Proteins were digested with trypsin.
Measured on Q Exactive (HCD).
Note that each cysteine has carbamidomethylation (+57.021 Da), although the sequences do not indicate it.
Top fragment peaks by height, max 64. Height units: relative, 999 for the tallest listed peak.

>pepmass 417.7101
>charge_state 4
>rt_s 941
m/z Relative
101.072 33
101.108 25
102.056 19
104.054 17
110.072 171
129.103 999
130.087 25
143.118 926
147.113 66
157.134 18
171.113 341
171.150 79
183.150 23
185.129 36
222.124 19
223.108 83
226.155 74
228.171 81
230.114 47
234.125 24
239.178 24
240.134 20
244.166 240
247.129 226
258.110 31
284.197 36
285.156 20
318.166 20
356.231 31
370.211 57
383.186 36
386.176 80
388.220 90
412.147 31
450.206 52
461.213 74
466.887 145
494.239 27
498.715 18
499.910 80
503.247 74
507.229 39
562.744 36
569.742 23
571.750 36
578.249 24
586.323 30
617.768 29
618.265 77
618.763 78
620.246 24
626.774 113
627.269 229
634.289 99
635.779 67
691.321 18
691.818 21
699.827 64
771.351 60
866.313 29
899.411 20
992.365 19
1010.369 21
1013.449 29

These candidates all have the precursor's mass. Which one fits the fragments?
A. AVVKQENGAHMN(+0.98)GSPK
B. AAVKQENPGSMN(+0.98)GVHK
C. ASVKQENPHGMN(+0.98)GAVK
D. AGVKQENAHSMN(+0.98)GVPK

Option: A; peptide: AVVKQENGAHMN(+0.98)GSPK. Series b and y, matched ions: 17 for A, 1 for B, 1 for C and 3 for D.

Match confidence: almost certain
Peaks accounted for: 101.072 -> Imm-Q, 101.108 -> Imm-K, 102.056 -> Imm-E, 104.054 -> Imm-M, 110.072 -> Imm-H, 129.103 -> y1-H2O+, 130.087 -> y1-NH3+, 143.118 -> a2+, 147.113 -> y1+, 171.113 -> b2+, 226.155 -> y2-H2O+, 228.171 -> internal VK, 230.114 -> internal QE-CO, 244.166 -> y2+, 258.110 -> internal QE, 356.231 -> internal VKQ, 370.211 -> y4-H2O+, 386.176 -> y7++, 388.220 -> y4+, 450.206 -> y9++, 466.887 -> y13+++, 498.715 -> y10-NH3++, 499.910 -> y14+++, 503.247 -> y5+, 507.229 -> y10++, 562.744 -> y11-H2O++, 571.750 -> y11++, 626.774 -> y12-H2O++, 627.269 -> y12-NH3++, 634.289 -> y6+, 635.779 -> y12++, 699.827 -> y13++, 771.351 -> y7+, 899.411 -> y9+, 1013.449 -> y10+